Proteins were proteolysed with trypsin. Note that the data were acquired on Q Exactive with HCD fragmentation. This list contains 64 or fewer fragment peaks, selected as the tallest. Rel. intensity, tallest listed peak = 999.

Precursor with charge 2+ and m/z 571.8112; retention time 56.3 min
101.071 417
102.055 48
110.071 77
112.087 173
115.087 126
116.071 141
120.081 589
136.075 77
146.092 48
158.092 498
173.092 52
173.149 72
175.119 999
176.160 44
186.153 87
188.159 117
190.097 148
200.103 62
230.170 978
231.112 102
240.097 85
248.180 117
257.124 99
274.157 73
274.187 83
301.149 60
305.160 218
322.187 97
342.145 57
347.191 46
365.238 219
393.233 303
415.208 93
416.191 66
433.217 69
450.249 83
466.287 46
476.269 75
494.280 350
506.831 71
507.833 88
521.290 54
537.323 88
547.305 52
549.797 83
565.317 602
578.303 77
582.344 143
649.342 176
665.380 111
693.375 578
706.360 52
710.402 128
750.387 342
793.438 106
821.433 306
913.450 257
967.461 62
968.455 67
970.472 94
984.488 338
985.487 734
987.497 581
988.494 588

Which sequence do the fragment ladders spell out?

For precursor m/z 571.8112 and charge 2+: neutral mass 1141.608 Da.

y series (read from the C-terminus; start 19.018, water plus a proton):
y1 175.119: +156.101 = R
y2 322.187: +147.068 = F
y3 450.249: +128.062 = Q
y4 578.303: +128.054 = Q
y5 649.342: +71.039 = A
y6 750.387: +101.045 = T
Last y -> MH+ (whole peptide): 392.23 = Y with the terminal +229.16

From a start of one proton (1.007), the b ions read from the N-terminal end:
b1 393.233: +392.226 = Y with the terminal +229.16
b2 494.280: +101.047 = T
b3 565.317: +71.037 = A
b4 693.375: +128.058 = Q
b5 821.433: +128.058 = Q
Subtracting water and the last b ion from MH+: 303.17 = a gap that could be F + R

Match = [+229.1629]-YTAQQFR, mass (calc.) = 1141.608 Da.

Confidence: 99%
Ion assignments: 101.071 Q immonium, 112.087 R-17 immonium, 120.081 F immonium, 136.075 Y immonium, 158.092 y1-17, 173.092 internal TA, 175.119 y1, 200.103 internal AQ, 230.170 cleaved tag, 257.124 internal QQ, 301.149 internal TAQ, 305.160 y2-17, 322.187 y2, 365.238 a1, 393.233 b1, 433.217 y3-17, 450.249 y3, 466.287 a2, 476.269 b2-18, 494.280 b2, 537.323 a3, 547.305 b3-18, 565.317 b3, 578.303 y4, 649.342 y5, 665.380 a4, 693.375 b4, 750.387 y6, 793.438 a5, 821.433 b5